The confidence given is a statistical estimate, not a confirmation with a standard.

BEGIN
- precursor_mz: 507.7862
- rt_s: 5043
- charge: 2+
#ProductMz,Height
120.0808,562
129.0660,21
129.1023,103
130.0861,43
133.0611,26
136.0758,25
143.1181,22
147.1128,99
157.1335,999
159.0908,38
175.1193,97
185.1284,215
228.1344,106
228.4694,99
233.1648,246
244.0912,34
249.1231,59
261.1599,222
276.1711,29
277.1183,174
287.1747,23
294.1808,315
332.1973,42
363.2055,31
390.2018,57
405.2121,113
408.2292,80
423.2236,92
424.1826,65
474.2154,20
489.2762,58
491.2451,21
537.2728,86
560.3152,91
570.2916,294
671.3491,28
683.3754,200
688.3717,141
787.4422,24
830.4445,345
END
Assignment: AIFLFEFK
Chance of being right: 0.99
Chemical formula: C53H75N9O11
Calculated mass: 1013.5586 Da
Intensity explained: 82%
Bond coverage: 6 of 7
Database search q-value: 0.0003
From protein: Histone-lysine N-methyltransferase SETMAR (SETMAR, Q53H47)
Taxon: Homo sapiens
Precursor neutral mass: 1013.558 Da
Identified fragments:
* 147.1128 = y1
* 294.1808 = y2
* 423.2236 = y3
* 570.2916 = y4
* 683.3754 = y5
* 830.4445 = y6
* 185.1284 = b2
* 332.1973 = b3
* 129.1023 = y1-18
* 130.0861 = y1-17
* 276.1711 = y2-18
* 405.2121 = y3-18
* 157.1335 = a2
* 233.1648 = int. IF-28
* 249.1231 = int. FE-28
* 261.1599 = int. IF
* 277.1183 = int. FE
* 390.2018 = int. LFE
* 408.2292 = int. FLF
* 537.2728 = int. FLFE
* 120.0808 = Imm-F

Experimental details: Derived from Homo sapiens. Recorded for this sample: strain: HEK-293T; material: nuclear extract; extract: mNeonGreen-Trap immunoprecipitation. The protein sample was treated with trypsin for digestion. Spectra were recorded on Orbitrap Exploris 480 using HCD fragmentation.